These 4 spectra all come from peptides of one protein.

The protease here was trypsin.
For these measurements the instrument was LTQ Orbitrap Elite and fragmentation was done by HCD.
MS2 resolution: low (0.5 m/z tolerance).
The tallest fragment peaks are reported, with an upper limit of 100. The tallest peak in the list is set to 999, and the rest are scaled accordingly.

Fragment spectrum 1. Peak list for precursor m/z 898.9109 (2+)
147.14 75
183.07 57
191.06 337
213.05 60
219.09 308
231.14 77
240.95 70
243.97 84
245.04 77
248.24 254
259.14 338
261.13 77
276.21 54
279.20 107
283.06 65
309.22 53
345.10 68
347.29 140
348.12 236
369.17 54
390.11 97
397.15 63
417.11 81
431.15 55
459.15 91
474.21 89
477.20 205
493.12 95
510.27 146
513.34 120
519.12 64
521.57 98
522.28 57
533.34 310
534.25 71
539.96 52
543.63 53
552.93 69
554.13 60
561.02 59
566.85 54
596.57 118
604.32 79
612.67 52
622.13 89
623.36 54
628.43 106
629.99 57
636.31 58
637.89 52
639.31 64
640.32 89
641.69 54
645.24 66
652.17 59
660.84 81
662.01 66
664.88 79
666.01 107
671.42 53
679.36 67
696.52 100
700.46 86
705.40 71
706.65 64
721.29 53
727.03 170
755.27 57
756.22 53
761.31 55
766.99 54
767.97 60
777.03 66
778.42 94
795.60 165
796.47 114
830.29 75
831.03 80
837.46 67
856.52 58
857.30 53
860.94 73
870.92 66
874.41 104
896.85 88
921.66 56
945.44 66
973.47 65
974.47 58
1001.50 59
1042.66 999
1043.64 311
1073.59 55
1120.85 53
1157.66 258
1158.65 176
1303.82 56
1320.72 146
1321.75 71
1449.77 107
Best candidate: SMEEYDPANNIWVTK
Estimated confidence: secure
Explained peaks:
147.14  y1
191.06  a2
219.09  b2
231.14  y2-17
248.24  y2
347.29  y3
348.12  b3
459.15  b4-18
477.20  b4
533.34  y4
534.25  y4 M+1
622.13  b5-18
628.43  y5-18
640.32  b5
660.84  y11^2
755.27  b6
856.52  y7-18
874.41  y7
1042.66  y9
1043.64  y9 M+1
1157.66  y10
1158.65  y10 M+1
1320.72  y11
1321.75  y11 M+1
1449.77  y12

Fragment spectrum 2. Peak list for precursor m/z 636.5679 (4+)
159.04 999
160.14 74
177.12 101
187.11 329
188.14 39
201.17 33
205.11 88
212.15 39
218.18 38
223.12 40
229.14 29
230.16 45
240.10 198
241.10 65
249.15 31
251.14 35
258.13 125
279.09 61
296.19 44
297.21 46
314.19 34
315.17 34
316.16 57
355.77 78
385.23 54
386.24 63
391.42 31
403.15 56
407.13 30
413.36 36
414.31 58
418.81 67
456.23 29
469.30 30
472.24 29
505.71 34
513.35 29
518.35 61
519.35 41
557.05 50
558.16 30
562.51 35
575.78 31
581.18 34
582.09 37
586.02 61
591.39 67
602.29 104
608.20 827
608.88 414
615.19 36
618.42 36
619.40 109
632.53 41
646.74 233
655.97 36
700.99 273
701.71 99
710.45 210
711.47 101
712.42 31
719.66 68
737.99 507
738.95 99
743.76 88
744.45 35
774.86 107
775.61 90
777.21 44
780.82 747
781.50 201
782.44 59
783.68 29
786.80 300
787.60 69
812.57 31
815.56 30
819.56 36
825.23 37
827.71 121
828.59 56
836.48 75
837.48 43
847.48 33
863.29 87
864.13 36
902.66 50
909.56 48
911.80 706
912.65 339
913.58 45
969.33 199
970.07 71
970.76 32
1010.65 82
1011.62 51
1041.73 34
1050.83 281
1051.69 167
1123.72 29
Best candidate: SVEQYDPATDKWITKAPMTYAK
Estimated confidence: secure
Explained peaks:
159.04  imm W
187.11  b2
218.18  y2
316.16  b3
608.20  y16^3
608.88  b11-18^2
646.74  y17^3 or y11-18^2
700.99  y18^3
710.45  y6
711.47  y6 M+1
743.76  y19^3
781.50  y7
782.44  y7 M+1
786.80  y20^3
827.71  y14^2
863.29  y15^2
909.56  y8
911.80  y16^2
969.33  y17^2
1010.65  y9
1011.62  y9 M+1
1050.83  y18^2
1123.72  y10

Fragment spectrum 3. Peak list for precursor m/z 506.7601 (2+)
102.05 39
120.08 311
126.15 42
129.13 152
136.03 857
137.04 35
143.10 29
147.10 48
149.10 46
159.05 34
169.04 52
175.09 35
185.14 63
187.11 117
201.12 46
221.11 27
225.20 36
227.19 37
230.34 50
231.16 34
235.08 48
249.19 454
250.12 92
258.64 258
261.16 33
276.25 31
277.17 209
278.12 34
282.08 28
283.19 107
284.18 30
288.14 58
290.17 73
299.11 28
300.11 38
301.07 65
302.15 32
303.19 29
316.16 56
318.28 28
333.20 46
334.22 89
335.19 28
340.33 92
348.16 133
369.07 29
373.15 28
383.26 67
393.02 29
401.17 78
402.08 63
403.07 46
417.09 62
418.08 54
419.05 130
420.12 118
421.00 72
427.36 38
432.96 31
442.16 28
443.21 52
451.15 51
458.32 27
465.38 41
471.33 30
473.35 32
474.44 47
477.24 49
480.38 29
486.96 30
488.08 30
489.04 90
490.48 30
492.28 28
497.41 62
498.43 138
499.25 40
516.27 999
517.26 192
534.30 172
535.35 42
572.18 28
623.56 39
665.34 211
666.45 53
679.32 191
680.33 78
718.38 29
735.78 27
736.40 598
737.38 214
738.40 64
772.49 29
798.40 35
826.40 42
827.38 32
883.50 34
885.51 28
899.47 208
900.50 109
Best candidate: IYAMGGSSVK
Estimated confidence: secure
Explained peaks:
129.13  y1-18
136.03  imm Y
147.10  y1
249.19  a2
258.64  y6-18^2
277.17  b2
316.16  y3-17
333.20  y3
348.16  b3
477.24  y5
516.27  y6-18
534.30  y6
535.35  y6 M+1
665.34  y7
666.45  y7 M+1
718.38  y8-18
736.40  y8
737.38  y8 M+1
899.47  y9
900.50  y9 M+1

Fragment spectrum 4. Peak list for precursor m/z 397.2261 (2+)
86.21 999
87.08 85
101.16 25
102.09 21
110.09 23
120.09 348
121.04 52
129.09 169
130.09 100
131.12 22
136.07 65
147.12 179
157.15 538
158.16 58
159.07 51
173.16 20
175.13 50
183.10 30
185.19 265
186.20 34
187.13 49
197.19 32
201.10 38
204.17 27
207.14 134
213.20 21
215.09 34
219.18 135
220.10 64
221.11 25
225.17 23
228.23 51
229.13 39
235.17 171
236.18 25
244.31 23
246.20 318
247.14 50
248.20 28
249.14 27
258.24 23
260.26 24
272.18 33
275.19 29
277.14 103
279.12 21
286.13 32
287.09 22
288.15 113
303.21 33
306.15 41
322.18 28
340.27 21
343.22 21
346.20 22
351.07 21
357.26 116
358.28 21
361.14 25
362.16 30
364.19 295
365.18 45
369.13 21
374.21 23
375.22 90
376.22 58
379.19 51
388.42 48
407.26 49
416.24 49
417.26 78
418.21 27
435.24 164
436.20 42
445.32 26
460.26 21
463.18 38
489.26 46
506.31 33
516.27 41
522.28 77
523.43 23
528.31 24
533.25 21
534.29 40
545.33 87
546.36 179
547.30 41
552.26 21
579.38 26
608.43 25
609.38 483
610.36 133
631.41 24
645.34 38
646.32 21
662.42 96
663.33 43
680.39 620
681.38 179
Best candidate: IASFEVK
Estimated confidence: secure
Explained peaks:
120.09  imm F
129.09  y1-18
147.12  y1
157.15  a2
185.19  b2
228.23  y2-18
246.20  y2
272.18  b3
357.26  y3-18
375.22  y3
522.28  y4
523.43  y4 M+1
609.38  y5
610.36  y5 M+1
662.42  y6-18
680.39  y6
681.38  y6 M+1

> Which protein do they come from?
Kelch repeat protein (Ccel_0108, B8I4E2, Ruminiclostridium cellulolyticum).

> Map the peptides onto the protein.
SVEQYDPATDKWITKAPMTYAK (71-92), IYAMGGSSVK (152-161), SMEEYDPANNIWVTK (162-176), IASFEVK (435-441).

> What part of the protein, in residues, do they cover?
54 out of 445 residues (12%).